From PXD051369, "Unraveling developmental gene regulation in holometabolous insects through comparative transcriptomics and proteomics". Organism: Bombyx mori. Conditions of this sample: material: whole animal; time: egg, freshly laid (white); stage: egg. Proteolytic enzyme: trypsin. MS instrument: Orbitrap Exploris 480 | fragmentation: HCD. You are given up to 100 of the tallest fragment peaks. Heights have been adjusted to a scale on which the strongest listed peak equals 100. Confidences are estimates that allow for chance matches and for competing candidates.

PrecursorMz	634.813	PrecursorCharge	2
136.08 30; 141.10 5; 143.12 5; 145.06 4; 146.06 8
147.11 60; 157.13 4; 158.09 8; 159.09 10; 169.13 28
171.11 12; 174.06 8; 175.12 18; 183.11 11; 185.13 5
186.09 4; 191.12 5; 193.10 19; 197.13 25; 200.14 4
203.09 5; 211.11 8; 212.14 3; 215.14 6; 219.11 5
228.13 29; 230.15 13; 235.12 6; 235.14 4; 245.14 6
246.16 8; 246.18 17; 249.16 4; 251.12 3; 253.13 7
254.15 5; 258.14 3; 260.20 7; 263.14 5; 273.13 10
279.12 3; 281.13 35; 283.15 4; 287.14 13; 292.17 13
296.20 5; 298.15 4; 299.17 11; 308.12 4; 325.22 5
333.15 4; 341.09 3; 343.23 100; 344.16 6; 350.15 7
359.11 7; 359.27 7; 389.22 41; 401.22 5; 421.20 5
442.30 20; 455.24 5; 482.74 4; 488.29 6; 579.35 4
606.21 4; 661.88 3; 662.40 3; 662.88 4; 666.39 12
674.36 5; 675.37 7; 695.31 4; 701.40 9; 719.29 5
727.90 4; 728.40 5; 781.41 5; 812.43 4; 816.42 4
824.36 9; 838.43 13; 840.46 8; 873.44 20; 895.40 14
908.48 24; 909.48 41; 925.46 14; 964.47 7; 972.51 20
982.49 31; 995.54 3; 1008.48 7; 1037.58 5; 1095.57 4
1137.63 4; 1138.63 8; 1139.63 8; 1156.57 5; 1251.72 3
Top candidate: (+42.01)-MLGSGDSGYIVK
Estimated confidence: 99%
Alternatives: none
Formula: C55H89N13O19S
Calculated monoisotopic mass: 1267.6118 Da
Bond coverage: 10 of 11
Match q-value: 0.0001
Taxon: Bombyx mori
Fragment annotation:
ion	m/z
imm(Y)	136.08
a1	146.06
y1	147.11
b1	174.06
y2	246.18
internal LGS	258.14
b2	287.14
internal SGY	308.12
b3	344.16
y3	359.27
y10-H2O++	482.74
y5	579.35
y6	666.39
y7	781.41
y8	838.43
y9	925.46
y10-H2O	964.47
y10	982.49
y11	1095.57
Likely interfering peptide: LNAFMALTKPHWIEAR (3+, m/z 633.34): y1 175.12, b2 228.13, y2 246.16, b3 299.17, y4 488.29, y5 674.36, y7 908.48, y9 1137.63